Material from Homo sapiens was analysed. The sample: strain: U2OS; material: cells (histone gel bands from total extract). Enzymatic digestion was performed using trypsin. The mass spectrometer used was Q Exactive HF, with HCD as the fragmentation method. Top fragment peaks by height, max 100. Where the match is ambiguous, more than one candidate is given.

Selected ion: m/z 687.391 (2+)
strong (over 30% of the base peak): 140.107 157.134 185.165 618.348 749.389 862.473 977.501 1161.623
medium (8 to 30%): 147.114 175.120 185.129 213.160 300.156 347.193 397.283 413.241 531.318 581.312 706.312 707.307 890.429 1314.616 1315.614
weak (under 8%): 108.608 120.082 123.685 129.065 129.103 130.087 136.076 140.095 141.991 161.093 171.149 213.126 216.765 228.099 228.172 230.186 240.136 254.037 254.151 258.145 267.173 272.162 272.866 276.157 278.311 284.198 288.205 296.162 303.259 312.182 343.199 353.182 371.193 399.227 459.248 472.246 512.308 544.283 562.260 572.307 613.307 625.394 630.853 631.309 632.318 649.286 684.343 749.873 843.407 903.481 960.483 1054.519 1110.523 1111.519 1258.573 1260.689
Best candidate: IVK[Propionyl]DLMSK[Propionyl]AEK
Confidence in the match: probable
Modifications: propionylation on K3 and propionylation on K8
Elemental formula: C61H108N14O19S
Monoisotopic mass: 1372.7636 Da
Intensity explained: 60%
Bonds covered: 10 of 10
Protein: Phosphoglycerate kinase 1 (PGK1, P00558)
Protein's organism: Homo sapiens
Measured neutral mass: 1372.767 Da
Residues whose order the peaks leave open: none
Labelled peaks: y1-H2O at 129.103, y1-NH3 at 130.087, y1 at 147.114, a2 at 185.165, b2 at 213.160, int. SK[Propionyl]-H2O at 254.151, y2-H2O at 258.145, int. SK[Propionyl] at 272.162, y2 at 276.157, int. VK[Propionyl] at 284.198, int. K[Propionyl]D at 300.156, int. SK[Propionyl]A at 343.199, y3 at 347.193, b3 at 397.283, int. VK[Propionyl]D at 399.227, int. K[Propionyl]DL at 413.241, b4 at 512.308, y4 at 531.318, int. K[Propionyl]DLM at 544.283, y9-H2O^2 at 572.307, y9^2 at 581.312, y5 at 618.348, b5 at 625.394, y10^2 at 630.853, y6 at 749.389, y7 at 862.473, y8-NH3 at 960.483, y8 at 977.501, y9 at 1161.623, y10 at 1260.689